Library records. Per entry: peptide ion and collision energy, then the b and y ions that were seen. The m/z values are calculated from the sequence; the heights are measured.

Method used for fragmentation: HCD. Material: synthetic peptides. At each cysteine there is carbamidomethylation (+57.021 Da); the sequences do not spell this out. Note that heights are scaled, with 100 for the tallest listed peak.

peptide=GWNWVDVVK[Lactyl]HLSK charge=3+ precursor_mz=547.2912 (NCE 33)
147.113 = 35.8 <y(1)>
234.145 = 24.8 <y(2)>
244.108 = 97.0 <b(2)>
342.706 = 5.1 <y(5)++>
347.229 = 20.4 <y(3)>
358.151 = 14.7 <b(3)>
484.288 = 49.1 <y(4)>
499.287 = 10.7 <y(8)++>
548.822 = 20.0 <y(9)++>
641.861 = 11.0 <y(10)++>
684.404 = 62.5 <y(5)>
698.883 = 12.2 <y(11)++>
783.472 = 52.5 <y(6)>
882.541 = 32.2 <y(7)>
997.568 = 100.0 <y(8)>
1096.636 = 67.0 <y(9)>

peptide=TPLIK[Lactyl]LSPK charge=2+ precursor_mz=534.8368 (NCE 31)
147.113 = 39.5 <y(1)>
199.108 = 52.5 <b(2)>
244.166 = 68.5 <y(2)>
312.192 = 25.5 <b(3)>
313.200 = 14.3 <b(5)++>
322.703 = 4.9 <y(5)++>
331.198 = 49.4 <y(3)>
379.245 = 8.7 <y(6)++>
425.276 = 15.3 <b(4)>
435.787 = 22.0 <y(7)++>
444.282 = 23.2 <y(4)>
484.313 = 100.0 <y(8)++>
625.392 = 6.2 <b(5)>
644.398 = 73.4 <y(5)>
738.476 = 3.1 <b(6)>
757.482 = 94.3 <y(6)>
825.508 = 2.2 <b(7)>
870.566 = 72.6 <y(7)>
967.619 = 20.2 <y(8)>

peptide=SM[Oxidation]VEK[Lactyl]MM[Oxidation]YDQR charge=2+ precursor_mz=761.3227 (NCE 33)
175.119 = 23.6 <y(1)>
235.075 = 100.0 <b(2)>
303.178 = 83.0 <y(2)>
334.143 = 26.8 <b(3)>
418.204 = 8.9 <y(3)>
430.175 = 1.7 <y(6)++>
463.186 = 12.2 <b(4)>
530.234 = 3.5 <y(7)++>
581.268 = 19.0 <y(4)>
644.289 = 2.1 <y(9)++>
663.302 = 6.4 <b(5)>
728.303 = 27.0 <y(5)>
794.342 = 3.2 <b(6)>
859.344 = 42.5 <y(6)>
941.378 = 1.4 <b(7)>
1059.460 = 34.8 <y(7)>
1188.502 = 39.5 <y(8)>
1287.571 = 31.4 <y(9)>

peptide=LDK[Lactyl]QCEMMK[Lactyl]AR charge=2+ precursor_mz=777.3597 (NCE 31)
175.119 = 99.1 <y(1)>
229.118 = 34.9 <b(2)>
246.156 = 88.5 <y(2)>
354.680 = 2.6 <y(5)++>
429.234 = 75.0 <b(3)>
446.272 = 100.0 <y(3)>
554.727 = 1.8 <b(8)++>
557.293 = 12.2 <b(4)>
577.313 = 65.4 <y(4)>
708.353 = 44.9 <y(5)>
837.396 = 71.3 <y(6)>

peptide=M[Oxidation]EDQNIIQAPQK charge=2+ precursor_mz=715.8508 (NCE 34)
147.113 = 23.4 <y(1)>
275.171 = 9.0 <y(2)>
277.085 = 41.7 <b(2)>
372.224 = 100.0 <y(3)>
392.112 = 15.8 <b(3)>
443.261 = 53.6 <y(4)>
520.171 = 5.9 <b(4)>
571.320 = 21.4 <y(5)>
634.214 = 10.3 <b(5)>
684.404 = 48.8 <y(6)>
747.298 = 15.6 <b(6)>
797.488 = 21.5 <y(7)>
911.531 = 24.1 <y(8)>
1039.589 = 13.2 <y(9)>
1154.616 = 11.9 <y(10)>

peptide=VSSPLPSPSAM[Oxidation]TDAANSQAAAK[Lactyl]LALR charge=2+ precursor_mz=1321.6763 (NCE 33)
175.119 = 34.2 <y(1)>
288.203 = 14.6 <y(2)>
359.240 = 24.4 <y(3)>
371.193 = 14.3 <b(4)>
472.324 = 41.7 <y(4)>
668.361 = 9.5 <b(7)>
672.440 = 28.6 <y(5)>
743.477 = 30.3 <y(6)>
814.515 = 34.5 <y(7)>
885.552 = 32.8 <y(8)>
987.999 = 42.9 <y(19)++>
1013.610 = 18.7 <y(9)>
1080.042 = 100.0 <y(21)++>
1100.642 = 33.9 <y(10)>
1185.110 = 18.3 <y(23)++>
1214.685 = 62.9 <y(11)>
1228.626 = 11.9 <y(24)++>
1285.722 = 59.4 <y(12)>
1356.759 = 75.1 <y(13)>
1471.786 = 30.7 <y(14)>
1572.834 = 45.5 <y(15)>
1790.906 = 15.0 <y(17)>
1974.991 = 18.6 <y(19)>

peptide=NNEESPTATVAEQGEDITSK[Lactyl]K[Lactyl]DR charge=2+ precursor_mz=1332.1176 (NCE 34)
175.119 = 70.8 <y(1)>
229.093 = 98.4 <b(2)>
290.146 = 24.0 <y(2)>
358.136 = 92.9 <b(3)>
490.262 = 33.2 <y(3)>
777.410 = 42.0 <y(5)>
878.458 = 85.8 <y(6)>
991.542 = 57.7 <y(7)>
1106.569 = 34.4 <y(8)>
1292.633 = 100.0 <y(10)>
1420.691 = 29.3 <y(11)>
1549.734 = 30.0 <y(12)>
1620.771 = 93.7 <y(13)>